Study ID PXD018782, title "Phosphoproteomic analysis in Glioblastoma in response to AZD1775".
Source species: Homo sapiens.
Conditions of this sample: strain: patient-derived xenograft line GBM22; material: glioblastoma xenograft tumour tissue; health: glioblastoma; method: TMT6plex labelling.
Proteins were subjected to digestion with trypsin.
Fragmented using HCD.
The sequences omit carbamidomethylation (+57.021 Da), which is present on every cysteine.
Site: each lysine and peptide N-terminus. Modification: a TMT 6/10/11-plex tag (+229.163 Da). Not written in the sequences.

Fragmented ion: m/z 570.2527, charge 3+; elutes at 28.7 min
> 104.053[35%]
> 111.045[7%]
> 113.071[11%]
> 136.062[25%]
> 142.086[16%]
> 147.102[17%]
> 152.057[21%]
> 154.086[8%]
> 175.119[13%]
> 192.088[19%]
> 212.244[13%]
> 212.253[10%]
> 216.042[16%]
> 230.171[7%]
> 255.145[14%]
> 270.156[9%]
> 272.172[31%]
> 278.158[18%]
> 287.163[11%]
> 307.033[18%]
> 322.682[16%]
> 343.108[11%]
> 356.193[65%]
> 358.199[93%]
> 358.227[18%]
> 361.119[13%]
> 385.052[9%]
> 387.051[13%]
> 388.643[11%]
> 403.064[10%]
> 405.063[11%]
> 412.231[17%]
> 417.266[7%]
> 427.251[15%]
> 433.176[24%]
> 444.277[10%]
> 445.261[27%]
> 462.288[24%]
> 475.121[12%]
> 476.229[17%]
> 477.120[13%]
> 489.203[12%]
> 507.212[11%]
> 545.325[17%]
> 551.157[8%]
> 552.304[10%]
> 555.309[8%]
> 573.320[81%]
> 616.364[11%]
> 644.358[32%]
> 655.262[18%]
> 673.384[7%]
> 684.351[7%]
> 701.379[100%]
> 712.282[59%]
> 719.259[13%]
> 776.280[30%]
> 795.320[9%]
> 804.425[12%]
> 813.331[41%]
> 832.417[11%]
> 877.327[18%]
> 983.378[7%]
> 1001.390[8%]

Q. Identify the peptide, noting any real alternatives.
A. GASQAGMTGY[Phospho]GM[Oxidation]PR
Reliability: confident, 99%
Other candidates: none

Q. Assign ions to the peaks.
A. 175.119: y1 +R; 272.172: y2 +P; 476.229: y4 +GM[Oxidation]; 719.259: y5 +Y[Phospho]; 776.280: y6 +G; 388.643: y6^2; 877.327: y7 +T; 358.227: b2 +GA; 445.261: b3 +S; 573.320: b4 +Q; 644.358: b5 +A; 701.379: b6 +G; 832.417: b7 +M; 255.145: y2-NH3; 412.231: y4-CH4SO; 655.262: y5-CH4SO; 712.282: y6-CH4SO; 813.331: y7-CH4SO; 1001.390: y9-CH4SO; 427.251: b3-H2O; 555.309: b4-H2O; 684.351: b6-NH3; 417.266: a3; 545.325: a4; 616.364: a5; 673.384: a6; 804.425: a7; 104.053: imm M; 216.042: imm Y(ph); 230.171: intact tag

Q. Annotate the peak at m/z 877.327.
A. m/z 877.327, ion y7, the last 7 residues (TGYGMPR), charge 1+.

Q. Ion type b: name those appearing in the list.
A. b2, b3, b4, b5, b6 and b7.